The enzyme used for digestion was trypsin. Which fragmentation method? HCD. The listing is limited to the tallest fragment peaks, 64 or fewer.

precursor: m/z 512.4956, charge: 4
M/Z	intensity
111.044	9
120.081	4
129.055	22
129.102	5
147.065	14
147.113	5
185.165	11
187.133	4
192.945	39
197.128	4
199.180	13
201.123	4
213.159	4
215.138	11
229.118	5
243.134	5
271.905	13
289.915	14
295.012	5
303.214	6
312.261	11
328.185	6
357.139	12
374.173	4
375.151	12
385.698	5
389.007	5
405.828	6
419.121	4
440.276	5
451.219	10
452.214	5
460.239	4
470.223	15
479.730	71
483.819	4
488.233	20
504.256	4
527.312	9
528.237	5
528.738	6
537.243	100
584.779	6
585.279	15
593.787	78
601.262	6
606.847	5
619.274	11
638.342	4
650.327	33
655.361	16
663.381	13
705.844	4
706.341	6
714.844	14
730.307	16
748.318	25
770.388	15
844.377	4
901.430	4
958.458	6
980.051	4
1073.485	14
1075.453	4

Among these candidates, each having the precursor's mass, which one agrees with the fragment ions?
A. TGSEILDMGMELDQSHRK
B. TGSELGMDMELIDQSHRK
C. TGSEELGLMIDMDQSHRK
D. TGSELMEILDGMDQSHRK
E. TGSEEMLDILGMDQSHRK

Option D: TGSELMEILDGMDQSHRK.

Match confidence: almost certain, 99%
Peak assignments: 129.102 [y1-H2O] | 147.113 [y1] | 201.123 [int. LD-CO] | 215.138 [int. EL-CO] | 229.118 [int. LD] | 243.134 [int. EL] | 303.214 [y2] | 328.185 [y5 2+] | 357.139 [b4-H2O] | 374.173 [int. ELM] | 375.151 [b4] | 385.698 [y6 2+] | 419.121 [int. DGMD] | 440.276 [y3] | 451.219 [y7 2+] | 460.239 [a5] | 470.223 [b5-H2O] | 479.730 [y8 2+] | 488.233 [b5] | 528.237 [y9-H2O 2+] | 528.738 [y9-H2O 2+ M+1] | 537.243 [y9 2+] | 584.779 [y10-H2O 2+] | 593.787 [y10 2+] | 601.262 [b6-H2O] | 619.274 [b6] | 638.342 [y5-NH3] | 650.327 [y11 2+] | 655.361 [y5] | 705.844 [y12-H2O 2+] | 706.341 [y12-NH3 2+] | 714.844 [y12 2+] | 730.307 [b7-H2O] | 748.318 [b7] | 770.388 [y6] | 901.430 [y7] | 958.458 [y8] | 1073.485 [y9]